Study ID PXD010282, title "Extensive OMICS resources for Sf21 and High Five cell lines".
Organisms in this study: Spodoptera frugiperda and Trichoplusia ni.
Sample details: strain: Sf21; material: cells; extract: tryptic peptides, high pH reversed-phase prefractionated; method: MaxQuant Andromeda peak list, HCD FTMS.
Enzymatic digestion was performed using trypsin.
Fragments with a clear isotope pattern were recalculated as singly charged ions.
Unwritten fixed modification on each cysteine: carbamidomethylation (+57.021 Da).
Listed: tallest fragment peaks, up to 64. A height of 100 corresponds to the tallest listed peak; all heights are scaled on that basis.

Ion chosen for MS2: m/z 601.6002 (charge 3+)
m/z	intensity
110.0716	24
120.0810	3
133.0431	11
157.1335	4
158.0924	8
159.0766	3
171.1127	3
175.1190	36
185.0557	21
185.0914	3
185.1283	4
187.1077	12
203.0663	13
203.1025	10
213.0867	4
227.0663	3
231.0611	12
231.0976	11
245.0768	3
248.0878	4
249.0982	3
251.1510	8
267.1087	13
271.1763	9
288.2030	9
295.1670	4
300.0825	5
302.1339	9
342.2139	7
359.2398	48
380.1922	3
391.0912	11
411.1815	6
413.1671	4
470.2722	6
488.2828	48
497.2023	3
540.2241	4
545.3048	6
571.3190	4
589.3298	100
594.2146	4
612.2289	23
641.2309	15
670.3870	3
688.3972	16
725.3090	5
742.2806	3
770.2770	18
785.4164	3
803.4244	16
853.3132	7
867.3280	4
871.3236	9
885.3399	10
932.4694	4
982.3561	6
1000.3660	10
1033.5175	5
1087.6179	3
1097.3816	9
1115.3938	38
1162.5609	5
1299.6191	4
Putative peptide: DDCLHETEDVTEALR
ID confidence: 99%
Molecular formula: C72H115N21O31S | Calculated mass: 1801.7789 Da | Mass error: -0.0 ppm | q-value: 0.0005 | From protein: Cytochrome b-c1 complex subunit 7 (LOC118278790, A0A2H1VNP2) | Taxon: Spodoptera frugiperda | Order taken from the database: none
Annotated peaks:
  175.1190 y(1)+
  288.2030 y(2)+
  359.2398 y(3)+
  488.2828 y(4)+
  589.3298 y(5)+
  295.1670 y(5)++
  688.3972 y(6)+
  803.4244 y(7)+
  932.4694 y(8)+
  1033.5175 y(9)+
  1162.5609 y(10)+
  1299.6191 y(11)+
  231.0611 b(2)+
  391.0912 b(3)+
  641.2309 b(5)+
  770.2770 b(6)+
  871.3236 b(7)+
  1000.3660 b(8)+
  1115.3938 b(9)+
  158.0924 y(1)-NH3+
  271.1763 y(2)-NH3+
  342.2139 y(3)-NH3+
  470.2722 y(4)-H2O+
  571.3190 y(5)-H2O+
  670.3870 y(6)-H2O+
  785.4164 y(7)-H2O+
  853.3132 b(7)-H2O+
  982.3561 b(8)-H2O+
  1097.3816 b(9)-H2O+
  203.0663 a(2)+
  742.2806 a(6)+
  157.1335 internal AL-CO
  185.1283 internal AL
  203.1025 internal ET-CO
  213.0867 internal ET-H2O
  227.0663 internal ED-H2O
  231.0976 internal ET
  245.0768 internal ED
  249.0982 internal HE-H2O
  251.1510 internal LH
  267.1087 internal HE
  302.1339 internal TEA
  380.1922 internal LHE
  411.1815 internal CLH
  497.2023 internal HETE
  540.2241 internal CLHE
  110.0716 H immonium
  133.0431 C(cam) immonium